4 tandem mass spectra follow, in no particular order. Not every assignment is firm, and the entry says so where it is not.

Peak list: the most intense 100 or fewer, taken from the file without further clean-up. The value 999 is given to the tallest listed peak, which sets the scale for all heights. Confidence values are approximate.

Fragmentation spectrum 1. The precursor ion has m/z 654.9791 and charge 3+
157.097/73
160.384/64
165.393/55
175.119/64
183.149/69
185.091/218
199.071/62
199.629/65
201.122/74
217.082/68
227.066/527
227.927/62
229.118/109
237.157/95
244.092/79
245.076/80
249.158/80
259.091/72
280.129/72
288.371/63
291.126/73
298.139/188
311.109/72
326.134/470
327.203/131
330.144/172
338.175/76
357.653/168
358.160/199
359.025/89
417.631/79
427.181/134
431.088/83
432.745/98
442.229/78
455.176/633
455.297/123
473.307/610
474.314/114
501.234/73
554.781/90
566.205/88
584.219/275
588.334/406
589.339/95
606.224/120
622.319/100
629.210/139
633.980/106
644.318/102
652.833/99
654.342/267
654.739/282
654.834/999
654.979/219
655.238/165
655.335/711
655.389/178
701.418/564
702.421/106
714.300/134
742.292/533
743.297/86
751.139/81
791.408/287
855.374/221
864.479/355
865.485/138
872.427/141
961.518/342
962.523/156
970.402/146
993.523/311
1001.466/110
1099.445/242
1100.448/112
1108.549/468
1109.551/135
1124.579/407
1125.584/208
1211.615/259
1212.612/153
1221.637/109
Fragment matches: 201.122 (internal LD-CO), 217.082 (internal DE-CO), 227.066 (internal DE-H2O), 229.118 (internal LD), 237.157 (y4++), 245.076 (internal DE), 327.203 (internal PTK), 358.160 (internal LDE), 432.745 (y7++), 442.229 (internal DPTK), 455.297 (y4-H2O), 473.307 (y4), 474.314 (y4 isotope), 501.234 (b9-H3PO4++), 554.781 (y9++), 588.334 (y5), 589.339 (y5 isotope), 622.319 (precursor-H3PO4+++), 629.210 (b5), 644.318 (b6-H3PO4), 654.979 (precursor+++), 701.418 (y6), 702.421 (y6 isotope), 714.300 (a6), 742.292 (b6), 743.297 (b6 isotope), 855.374 (b7), 864.479 (y7), 865.485 (y7 isotope), 872.427 (b8-H3PO4), 970.402 (b8), 993.523 (y8), 1001.466 (b9-H3PO4), 1099.445 (b9), 1100.448 (b9 isotope), 1108.549 (y9), 1109.551 (y9 isotope), 1221.637 (y10)
Best hit: TRS(ph)M(ox)GLLDEYIDPTKK
ID confidence: 0.50
Also possible: T(ph)RSM(ox)GLLDEYIDPTKK [0.45]
Too few site-determining ions to place the modification firmly.

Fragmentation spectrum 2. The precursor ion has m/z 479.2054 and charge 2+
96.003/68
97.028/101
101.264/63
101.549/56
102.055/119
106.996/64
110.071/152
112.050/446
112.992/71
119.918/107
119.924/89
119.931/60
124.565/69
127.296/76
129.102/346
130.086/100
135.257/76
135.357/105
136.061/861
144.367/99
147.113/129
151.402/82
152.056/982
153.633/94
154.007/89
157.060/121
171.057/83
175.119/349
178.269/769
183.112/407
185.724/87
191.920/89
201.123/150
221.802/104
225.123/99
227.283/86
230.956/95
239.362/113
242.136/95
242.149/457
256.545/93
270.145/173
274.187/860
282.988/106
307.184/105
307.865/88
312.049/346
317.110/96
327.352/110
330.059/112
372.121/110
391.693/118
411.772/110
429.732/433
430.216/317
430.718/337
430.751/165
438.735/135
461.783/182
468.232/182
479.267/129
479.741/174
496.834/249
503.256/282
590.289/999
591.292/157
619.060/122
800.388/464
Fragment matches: 157.060 (b2-H3PO4), 175.119 (y1), 270.145 (b3-H3PO4), 274.187 (y2), 317.110 (internal SND), 430.216 (precursor-H3PO4++), 430.718 (precursor-H3PO4++ isotope), 503.256 (y4), 590.289 (y5), 591.292 (y5 isotope)
Best hit: S(ph)SLSNDVR
ID confidence: 0.50
Also possible: SS(ph)LSNDVR [0.50]
Too few site-determining ions to place the modification firmly.

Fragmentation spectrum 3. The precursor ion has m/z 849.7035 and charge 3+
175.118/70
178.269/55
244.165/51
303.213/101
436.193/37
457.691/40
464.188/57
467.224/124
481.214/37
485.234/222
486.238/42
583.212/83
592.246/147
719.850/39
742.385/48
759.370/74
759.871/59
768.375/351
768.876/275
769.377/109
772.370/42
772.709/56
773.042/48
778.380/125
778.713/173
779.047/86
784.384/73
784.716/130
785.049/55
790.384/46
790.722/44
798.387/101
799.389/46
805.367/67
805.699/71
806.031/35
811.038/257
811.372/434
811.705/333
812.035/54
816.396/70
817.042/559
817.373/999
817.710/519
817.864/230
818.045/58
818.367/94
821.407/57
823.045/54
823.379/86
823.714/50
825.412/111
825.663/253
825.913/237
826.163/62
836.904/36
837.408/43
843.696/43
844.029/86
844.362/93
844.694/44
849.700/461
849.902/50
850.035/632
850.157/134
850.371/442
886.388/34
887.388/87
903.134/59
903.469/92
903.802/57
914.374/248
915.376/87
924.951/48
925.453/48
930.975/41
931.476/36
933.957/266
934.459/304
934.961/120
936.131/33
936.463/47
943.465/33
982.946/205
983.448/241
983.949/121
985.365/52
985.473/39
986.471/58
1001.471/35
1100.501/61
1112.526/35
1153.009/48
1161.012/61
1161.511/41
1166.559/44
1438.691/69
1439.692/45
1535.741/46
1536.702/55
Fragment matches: 175.118 (y1), 303.213 (y2), 457.691 (b8++), 485.234 (b5-H3PO4), 486.238 (b5-H3PO4 isotope), 583.212 (b5), 719.850 (y12-H3PO4++), 742.385 (y5), 768.375 (y13-H3PO4++), 768.876 (y13-H3PO4++ isotope), 769.377 (y13-H3PO4++ 2nd isotope), 816.396 (b8-H3PO4), 817.042 (precursor-H3PO4+++), 817.373 (precursor-H3PO4+++ isotope), 817.710 (precursor-H3PO4+++ 2nd isotope), 818.045 (precursor-H3PO4+++ 3rd isotope), 836.904 (y14-H3PO4++), 837.408 (y14-H3PO4++ isotope), 843.696 (precursor-H2O+++), 844.029 (precursor-NH3+++), 844.362 (precursor-NH3+++ isotope), 844.694 (precursor-NH3+++ 2nd isotope), 849.700 (precursor+++), 850.035 (precursor+++ isotope), 850.371 (precursor+++ 2nd isotope), 886.388 (a8), 914.374 (b8), 915.376 (b8 isotope), 933.957 (y16-H3PO4++), 934.459 (y16-H3PO4++ isotope), 934.961 (y16-H3PO4++ 2nd isotope), 982.946 (y16++), 983.448 (y16++ isotope), 983.949 (y16++ 2nd isotope), 985.473 (y8-H3PO4), 1161.012 (y20-H3PO4++), 1161.511 (y20-H3PO4++ isotope), 1438.691 (y12-H3PO4), 1439.692 (y12-H3PO4 isotope), 1535.741 (y13-H3PO4)
Best hit: KGEST(ph)PPHPPENLSSS(ph)FYEKR
ID confidence: 0.35
Also possible: KGEST(ph)PPHPPENLSS(ph)SFYEKR [0.35]; KGEST(ph)PPHPPENLS(ph)SSFYEKR [0.25]
Too few site-determining ions to place the modification firmly.

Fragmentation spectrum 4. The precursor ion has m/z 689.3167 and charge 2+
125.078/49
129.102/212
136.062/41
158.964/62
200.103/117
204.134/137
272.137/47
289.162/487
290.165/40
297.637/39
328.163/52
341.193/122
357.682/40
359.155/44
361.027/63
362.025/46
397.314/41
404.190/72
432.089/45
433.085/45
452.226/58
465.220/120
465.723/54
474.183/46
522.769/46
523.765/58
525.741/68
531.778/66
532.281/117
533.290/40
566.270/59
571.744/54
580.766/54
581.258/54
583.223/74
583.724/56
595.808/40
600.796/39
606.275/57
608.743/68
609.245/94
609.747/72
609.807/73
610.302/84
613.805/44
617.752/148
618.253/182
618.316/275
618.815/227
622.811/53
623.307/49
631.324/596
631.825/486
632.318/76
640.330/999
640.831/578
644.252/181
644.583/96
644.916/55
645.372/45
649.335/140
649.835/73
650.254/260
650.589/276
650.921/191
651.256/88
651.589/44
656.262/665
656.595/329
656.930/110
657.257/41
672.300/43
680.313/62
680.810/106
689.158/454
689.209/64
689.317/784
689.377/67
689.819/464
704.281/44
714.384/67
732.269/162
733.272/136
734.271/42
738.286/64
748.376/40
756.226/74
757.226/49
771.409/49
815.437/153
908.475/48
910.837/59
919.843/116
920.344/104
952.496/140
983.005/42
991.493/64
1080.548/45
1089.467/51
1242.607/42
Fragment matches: 200.103 (b2), 272.137 (y2-NH3), 289.162 (y2), 290.165 (y2 isotope), 328.163 (b3), 404.190 (y3), 465.220 (b4), 525.741 (y8++), 532.281 (y4), 533.290 (y4 isotope), 566.270 (b5), 580.766 (y9-H2O++), 581.258 (y9-NH3++), 640.330 (precursor-H3PO4++), 640.831 (precursor-H3PO4++ isotope), 645.372 (y5), 680.313 (precursor-H2O++), 680.810 (precursor-NH3++), 689.317 (precursor++), 689.819 (precursor++ isotope), 714.384 (y6-H3PO4), 748.376 (b7-H3PO4), 815.437 (y7-H3PO4), 952.496 (y8-H3PO4), 991.493 (b9-H3PO4), 1080.548 (y9-H3PO4), 1089.467 (b9)
Best hit: AQQHTS(ph)IKDNR
ID confidence: 0.95
Order not fixed by the main ion series: A1-Q2, N10-R11

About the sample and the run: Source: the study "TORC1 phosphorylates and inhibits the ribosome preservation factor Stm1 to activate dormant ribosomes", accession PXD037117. Species in the dataset: Saccharomyces cerevisiae and Homo sapiens. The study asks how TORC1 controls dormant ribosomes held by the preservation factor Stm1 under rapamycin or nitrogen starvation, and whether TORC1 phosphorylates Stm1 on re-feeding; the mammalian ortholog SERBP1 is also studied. Instrument = Orbitrap Fusion Lumos.